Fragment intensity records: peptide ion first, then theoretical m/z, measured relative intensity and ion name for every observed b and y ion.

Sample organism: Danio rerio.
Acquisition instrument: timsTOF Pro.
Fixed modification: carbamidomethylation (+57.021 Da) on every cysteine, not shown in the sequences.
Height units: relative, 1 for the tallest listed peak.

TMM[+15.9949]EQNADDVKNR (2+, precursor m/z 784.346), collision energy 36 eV
233.095 [0.29] (b(2));
289.162 [0.62] (y(2));
380.131 [0.63] (b(3));
417.257 [0.68] (y(3));
509.173 [0.45] (b(4));
516.325 [1.00] (y(4));
631.352 [0.54] (y(5));
637.232 [0.44] (b(5));
746.379 [0.37] (y(6));
751.275 [0.29] (b(6));
817.416 [0.56] (y(7));
822.312 [0.39] (b(7));
931.459 [0.59] (y(8));
937.339 [0.22] (b(8));
1052.366 [0.30] (b(9));
1059.518 [0.31] (y(9));
1188.560 [0.34] (y(10));
1335.596 [0.20] (y(11))

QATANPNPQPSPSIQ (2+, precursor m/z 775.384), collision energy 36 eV
260.160 [0.58] (y(2));
347.193 [0.34] (y(3));
372.188 [0.68] (b(4));
444.245 [1.00] (y(4));
486.231 [0.77] (b(5));
531.277 [0.68] (y(5));
583.283 [0.15] (b(6));
628.330 [0.96] (y(6));
697.326 [0.52] (b(7));
794.379 [0.32] (b(8));
853.441 [0.27] (y(8));
922.438 [0.39] (b(9));
967.484 [0.38] (y(9));
1106.522 [0.46] (b(11));
1403.691 [0.32] (b(14))

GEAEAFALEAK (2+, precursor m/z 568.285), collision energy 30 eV
218.150 [0.36] (y(2));
258.108 [0.56] (b(3));
347.193 [0.53] (y(3));
387.151 [0.32] (b(4));
458.188 [0.22] (b(5));
460.277 [0.20] (y(4));
531.314 [0.58] (y(5));
605.257 [0.37] (b(6));
676.294 [0.31] (b(7));
678.382 [0.81] (y(6));
749.419 [1.00] (y(7));
878.462 [0.81] (y(8));
949.499 [0.34] (y(9))

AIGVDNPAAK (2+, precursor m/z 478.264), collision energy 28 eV
185.128 [0.32] (b(2));
218.150 [0.11] (y(2));
242.150 [0.18] (b(3));
289.187 [0.18] (y(3));
386.240 [0.51] (y(4));
500.283 [0.27] (y(5));
615.310 [0.42] (y(6));
714.378 [0.09] (y(7));
738.378 [0.03] (b(8));
771.400 [1.00] (y(8));
884.484 [0.11] (y(9))

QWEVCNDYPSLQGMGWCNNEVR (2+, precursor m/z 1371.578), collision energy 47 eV
315.145 [0.73] (b(2));
403.230 [0.62] (y(3));
444.188 [0.57] (b(3));
517.273 [0.44] (y(4));
543.256 [0.41] (b(4));
631.316 [0.38] (y(5));
703.287 [0.14] (b(5));
791.346 [1.00] (y(6));
932.357 [0.40] (b(7));
1034.447 [0.57] (y(8));
1095.420 [0.54] (b(8));
1165.488 [0.14] (y(9));
1392.589 [0.19] (b(11))

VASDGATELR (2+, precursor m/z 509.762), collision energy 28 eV
258.145 [0.09] (b(3));
288.203 [0.20] (y(2));
373.172 [0.19] (b(4));
417.246 [0.30] (y(3));
430.193 [0.75] (b(5));
518.293 [0.24] (y(4));
589.330 [0.29] (y(5));
646.352 [1.00] (y(6));
761.379 [0.67] (y(7));
848.411 [0.37] (y(8));
919.448 [0.31] (y(9))

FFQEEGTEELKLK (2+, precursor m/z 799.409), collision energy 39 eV
423.203 [0.20] (b(3));
552.245 [0.71] (b(4));
630.419 [0.62] (y(5));
681.288 [1.00] (b(5));
759.461 [0.20] (y(6));
860.509 [0.73] (y(7));
917.530 [0.40] (y(8));
1046.573 [0.55] (y(9));
1175.615 [0.42] (y(10));
1303.674 [0.38] (y(11))

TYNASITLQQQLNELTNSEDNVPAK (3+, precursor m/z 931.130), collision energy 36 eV
265.118 [0.12] (b(2));
315.203 [1.00] (y(3));
379.161 [0.14] (b(3));
414.271 [0.14] (y(4));
450.198 [0.20] (b(4));
528.314 [0.13] (y(5));
537.230 [0.49] (b(5));
594.299 [0.23] (y(11)^2+);
643.341 [0.52] (y(6));
650.314 [0.29] (b(6));
751.362 [0.39] (b(7));
772.384 [0.54] (y(7));
964.471 [0.80] (y(17)^2+);
973.458 [0.13] (y(9));
1021.013 [0.26] (y(18)^2+);
1071.537 [0.49] (y(19)^2+);
1074.506 [0.10] (y(10));
1128.079 [0.45] (y(20)^2+);
1187.590 [0.25] (y(11))

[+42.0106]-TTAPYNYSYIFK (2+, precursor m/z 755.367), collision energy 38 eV
245.113 [0.23] (b(2));
294.181 [0.35] (y(2));
316.150 [0.09] (b(3));
407.265 [0.31] (y(3));
413.203 [0.16] (b(4));
570.329 [0.25] (y(4));
657.361 [1.00] (y(5));
820.424 [0.20] (y(6));
853.373 [0.26] (b(7));
934.467 [0.19] (y(7));
1097.530 [0.37] (y(8));
1194.583 [0.07] (y(9))

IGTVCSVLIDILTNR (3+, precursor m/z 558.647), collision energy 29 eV
252.150 [0.33] (y(4)^2+);
289.162 [0.54] (y(2));
308.692 [0.61] (y(5)^2+);
371.229 [0.39] (b(4));
390.210 [0.38] (y(3));
503.294 [0.99] (y(4));
531.260 [0.43] (b(5));
572.340 [0.56] (y(10)^2+);
616.378 [1.00] (y(5));
618.292 [0.34] (b(6));
717.360 [0.71] (b(7));
731.405 [0.45] (y(6));
830.444 [0.58] (b(8));
844.489 [0.32] (y(7));
943.528 [0.31] (b(9));
957.573 [0.50] (y(8));
1056.641 [0.10] (y(9));
1058.555 [0.26] (b(10));
1143.673 [0.50] (y(10))

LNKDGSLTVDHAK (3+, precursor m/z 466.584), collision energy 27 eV
355.209 [0.50] (y(3));
470.236 [0.52] (y(4));
471.256 [1.00] (b(4));
569.304 [0.43] (y(5));
585.809 [0.52] (y(11)^2+);
615.310 [0.48] (b(6));
642.831 [0.56] (y(12)^2+);
670.352 [0.64] (y(6));
783.436 [0.38] (y(7));
927.489 [0.48] (y(9));
1042.516 [0.50] (y(10))

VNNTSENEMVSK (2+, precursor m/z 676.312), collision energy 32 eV
234.145 [0.23] (y(2));
328.162 [0.60] (b(3));
333.213 [1.00] (y(3));
429.209 [0.54] (b(4));
464.254 [0.62] (y(4));
593.296 [0.56] (y(5));
645.284 [0.48] (b(6));
707.339 [0.25] (y(6));
836.382 [0.11] (y(7));
923.414 [0.28] (y(8));
1019.410 [0.26] (b(9));
1024.462 [0.32] (y(9));
1118.478 [0.28] (b(10));
1138.505 [0.26] (y(10));
1252.547 [0.23] (y(11))

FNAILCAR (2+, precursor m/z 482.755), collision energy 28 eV
246.156 [0.06] (y(2));
262.119 [0.10] (b(2));
333.156 [0.23] (b(3));
406.187 [0.33] (y(3));
446.240 [0.03] (b(4));
519.271 [1.00] (y(4));
632.355 [0.32] (y(5));
703.392 [0.38] (y(6));
719.354 [0.03] (b(6));
790.392 [0.01] (b(7));
817.435 [0.12] (y(7))